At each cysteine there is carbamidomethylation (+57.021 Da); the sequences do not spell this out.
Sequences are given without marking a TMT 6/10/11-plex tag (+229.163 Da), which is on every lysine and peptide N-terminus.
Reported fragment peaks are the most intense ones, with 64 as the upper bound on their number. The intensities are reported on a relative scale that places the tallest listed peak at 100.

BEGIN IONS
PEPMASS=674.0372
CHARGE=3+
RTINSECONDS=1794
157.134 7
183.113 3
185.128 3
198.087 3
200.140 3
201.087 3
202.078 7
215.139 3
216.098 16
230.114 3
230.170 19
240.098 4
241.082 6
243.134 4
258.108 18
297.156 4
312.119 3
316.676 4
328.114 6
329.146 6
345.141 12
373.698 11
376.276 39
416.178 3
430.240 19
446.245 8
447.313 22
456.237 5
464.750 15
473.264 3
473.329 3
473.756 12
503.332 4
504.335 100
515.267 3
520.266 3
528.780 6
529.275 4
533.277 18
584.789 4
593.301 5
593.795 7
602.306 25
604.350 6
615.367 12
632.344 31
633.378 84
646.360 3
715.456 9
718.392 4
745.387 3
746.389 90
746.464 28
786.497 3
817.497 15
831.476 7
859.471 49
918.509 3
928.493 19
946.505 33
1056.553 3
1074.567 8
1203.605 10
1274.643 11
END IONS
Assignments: 157.13: int. AI-CO; 185.13: int. AI; 198.09: int. SQ-H2O; 201.09: int. EA; 215.14: int. IE-CO; 216.10: int. SQ; 230.11: int. QE-CO; 230.17: intact tag; 240.10: int. QE-H2O; 243.13: int. IE; 258.11: int. QE; 329.15: int. QEA; 345.14: int. SQE; 376.28: y1+; 416.18: int. DSVN; 446.25: b2+; 447.31: y2+; 504.34: y3+; 515.27: b3-H2O+; 533.28: b3+; 604.35: a4+; 615.37: y4-H2O+; 632.34: b4+; 633.38: y4+; 718.39: a5+; 746.39: b5+; 746.46: y5+; 817.50: y6+; 831.48: a6+; 859.47: b6+; 918.51: a7+; 928.49: b7-H2O+; 946.51: b7+; 1056.55: b8-H2O+; 1074.57: b8+; 1203.61: b9+; 1274.64: b10+
Rank 1: TDSVNLSQEAIEGAK
How sure: 99%
Molecular formula: C80[13C]8H148N20[15N]2O31
Explained intensity: 80%
Cleavages seen: 13 of 14
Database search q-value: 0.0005
Measured neutral mass: 2019.090 Da
Order not shown by the fragments: T1-D2

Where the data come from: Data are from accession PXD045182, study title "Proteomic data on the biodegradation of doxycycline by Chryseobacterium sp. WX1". Species of origin: Chryseobacterium sp. P567. Sample conditions: strain: WX1; material: cells; time: 24 h; medium: doxycycline degradation medium. The digesting enzyme was trypsin. Setup: Orbitrap Exploris 480, HCD.